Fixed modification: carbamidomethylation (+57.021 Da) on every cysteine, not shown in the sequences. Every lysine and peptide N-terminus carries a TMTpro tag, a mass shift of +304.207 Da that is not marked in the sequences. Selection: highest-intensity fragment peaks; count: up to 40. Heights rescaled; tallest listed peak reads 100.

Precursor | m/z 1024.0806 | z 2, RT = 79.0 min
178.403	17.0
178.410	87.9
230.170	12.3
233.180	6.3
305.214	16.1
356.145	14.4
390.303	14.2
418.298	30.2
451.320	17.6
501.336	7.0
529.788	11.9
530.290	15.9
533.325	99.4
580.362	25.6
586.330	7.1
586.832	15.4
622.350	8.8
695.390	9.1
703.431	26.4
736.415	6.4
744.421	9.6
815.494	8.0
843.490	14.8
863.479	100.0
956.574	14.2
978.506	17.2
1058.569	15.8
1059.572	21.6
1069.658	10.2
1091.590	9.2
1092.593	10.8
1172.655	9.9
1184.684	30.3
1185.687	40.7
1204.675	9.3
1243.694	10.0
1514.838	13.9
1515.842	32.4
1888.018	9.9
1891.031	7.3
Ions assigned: 451.320 = y1 | 580.362 = y2 | 695.390 = y3 | 863.479 = y5 | 978.506 = y6 | 1091.590 = y7 | 1204.675 = y8 | 1514.838 = y11 | 418.298 = b1 | 533.325 = b2 | 744.421 = b4 | 843.490 = b5 | 956.574 = b6 | 1069.658 = b7 | 1184.684 = b8 | 390.303 = a1 | 815.494 = a5 | 305.214 = cleaved tag | 1092.593 = y7 M+1 | 1185.687 = b8 M+1
Candidate: IDPNVLLDPADEK, confident, 99%
PTMs: only the fixed ones
Molecular formula: C79[13C]14H153N17[15N]4O29
Share of listed intensity explained: 59%
Cleavages seen: 10 of 12

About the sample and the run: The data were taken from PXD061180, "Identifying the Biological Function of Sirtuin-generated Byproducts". Sample species: Homo sapiens. Recorded for this sample: strain: HCT116; material: cell lysate; extract: soluble fraction after 48-58 °C heat gradient; multiplexed treatments: water control, O-acetyl-ADP-ribose, ADP-ribose, nicotinamide, NAD, AMP (1 mM each). Digestion: trypsin. Acquired on Orbitrap Fusion Lumos with HCD.